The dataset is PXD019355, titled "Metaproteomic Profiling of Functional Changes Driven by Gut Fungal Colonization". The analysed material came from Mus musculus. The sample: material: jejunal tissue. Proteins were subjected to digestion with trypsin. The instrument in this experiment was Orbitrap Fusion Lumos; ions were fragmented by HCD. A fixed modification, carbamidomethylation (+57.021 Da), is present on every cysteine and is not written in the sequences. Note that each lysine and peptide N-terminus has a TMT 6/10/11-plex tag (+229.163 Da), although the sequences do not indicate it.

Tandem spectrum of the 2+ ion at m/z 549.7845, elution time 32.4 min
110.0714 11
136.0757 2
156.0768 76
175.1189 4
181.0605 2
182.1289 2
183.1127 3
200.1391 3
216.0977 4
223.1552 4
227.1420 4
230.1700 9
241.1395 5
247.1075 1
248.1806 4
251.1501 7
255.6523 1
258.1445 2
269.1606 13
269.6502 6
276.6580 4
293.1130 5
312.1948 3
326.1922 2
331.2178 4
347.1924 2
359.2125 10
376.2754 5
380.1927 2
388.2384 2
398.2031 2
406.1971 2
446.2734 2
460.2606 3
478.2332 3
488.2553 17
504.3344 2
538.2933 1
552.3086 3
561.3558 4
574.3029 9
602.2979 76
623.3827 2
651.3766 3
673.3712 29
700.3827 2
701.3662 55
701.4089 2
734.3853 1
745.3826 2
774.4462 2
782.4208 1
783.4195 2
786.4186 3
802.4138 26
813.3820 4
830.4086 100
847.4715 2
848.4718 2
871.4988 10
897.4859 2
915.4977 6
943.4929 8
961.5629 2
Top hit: EENVEIH
Reliability: very high, 99%
Close rivals: nothing close
Formula: C44[13C]4H76N11[15N]O17 | Matched intensity: 79% | Source protein: Isoform 2 of Tropomyosin beta chain (Tpm2, P58774-2) | Location: 265-271 | Measured neutral mass: 1097.554 Da | Cleavage: one end was not made by the enzyme
Peaks accounted for: 110.0714 imm. H; 156.0768 y1; 230.1700 tag ion; 251.1501 y2-H2O; 269.1606 y2; 331.2178 a1; 359.2125 b1; 380.1927 y3-H2O; 398.2031 y3; 460.2606 a2; 488.2553 b2; 574.3029 a3; 602.2979 b3; 673.3712 a4; 701.3662 b4; 802.4138 a5; 813.3820 b5-NH3; 830.4086 b5; 915.4977 a6; 943.4929 b6